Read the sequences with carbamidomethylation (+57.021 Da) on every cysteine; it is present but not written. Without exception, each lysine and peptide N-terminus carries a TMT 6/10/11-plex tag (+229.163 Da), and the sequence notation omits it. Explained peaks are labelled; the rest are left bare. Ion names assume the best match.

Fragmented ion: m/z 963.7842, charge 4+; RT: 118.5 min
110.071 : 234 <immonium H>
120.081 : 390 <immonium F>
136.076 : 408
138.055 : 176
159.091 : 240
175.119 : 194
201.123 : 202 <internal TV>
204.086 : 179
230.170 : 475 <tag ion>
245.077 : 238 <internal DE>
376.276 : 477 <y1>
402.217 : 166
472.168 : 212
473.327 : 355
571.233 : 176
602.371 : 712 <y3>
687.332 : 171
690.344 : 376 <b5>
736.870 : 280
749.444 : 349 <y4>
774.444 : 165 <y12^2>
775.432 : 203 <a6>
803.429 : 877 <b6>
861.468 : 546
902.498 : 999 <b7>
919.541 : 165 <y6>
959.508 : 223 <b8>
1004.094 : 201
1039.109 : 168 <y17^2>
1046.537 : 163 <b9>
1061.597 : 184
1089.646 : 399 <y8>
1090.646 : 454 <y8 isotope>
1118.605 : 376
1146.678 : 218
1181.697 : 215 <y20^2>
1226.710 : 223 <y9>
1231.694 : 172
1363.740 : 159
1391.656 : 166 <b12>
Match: SMQGGLVGSDETVALTAFVVIALHHGLAVFPEK
Confidence in the match: fairly confident, 90%
Modified residues: only the fixed ones
Chemical formula: C170[13C]8H285N41[15N]2O49S
Monoisotopic mass: 3851.1061 Da
Error: +0.4 ppm
Explained intensity: 64%
Backbone bonds with an ion: 15 of 32
Source protein: Complement component 4A (C4A, A0AAA9S3H4)
Order taken from the database: S1-G5, D10-T12, A14-T16, A17-I21, A22-H24, G26-L27, A28-V29, P31-E32

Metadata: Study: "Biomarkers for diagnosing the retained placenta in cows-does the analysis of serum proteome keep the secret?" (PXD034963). Species sampled: Bos taurus. The sample: material: serum; time: 12-24 h after calving; mixed groups: retained placenta and physiologic puerperium samples plus pooled internal standard. Protein digestion was performed with trypsin. Acquisition was done on Q Exactive.